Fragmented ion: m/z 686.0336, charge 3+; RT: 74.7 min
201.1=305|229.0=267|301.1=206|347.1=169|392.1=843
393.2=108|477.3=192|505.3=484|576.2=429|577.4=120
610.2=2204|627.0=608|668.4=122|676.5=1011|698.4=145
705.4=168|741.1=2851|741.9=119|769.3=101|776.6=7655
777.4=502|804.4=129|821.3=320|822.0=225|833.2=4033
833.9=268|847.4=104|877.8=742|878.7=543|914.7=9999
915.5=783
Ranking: {"DIYLAEVDIAALAAPAHFR": 0.99}
Modified residues: none
Chemical formula: C95H146N24O27
Calculated monoisotopic mass: 2055.0789 Da
Precursor mass error: +0.0 ppm
Explained intensity: 87%
Stretches of unproven order: D1-I2, D8-R19
Fragment ions:
m/z 201.1: a2
m/z 229.0: b2
m/z 392.1: b3
m/z 393.2: b3 iso1
m/z 505.3: b4
m/z 576.2: b5
m/z 577.4: b5 iso1
m/z 610.2: y17(3+) or y5-NH3
m/z 627.0: y12(2+)
m/z 676.5: y13(2+)
m/z 741.1: y14(2+)
m/z 776.6: y15(2+)
m/z 804.4: b7
m/z 833.2: y16(2+)
m/z 914.7: y17(2+)

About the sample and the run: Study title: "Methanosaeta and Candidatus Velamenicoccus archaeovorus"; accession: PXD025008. For digestion, trypsin was used. Recorded with CID fragmentation (instrument: LTQ Orbitrap Velos). Expect fragment mass errors of up to 0.5 m/z.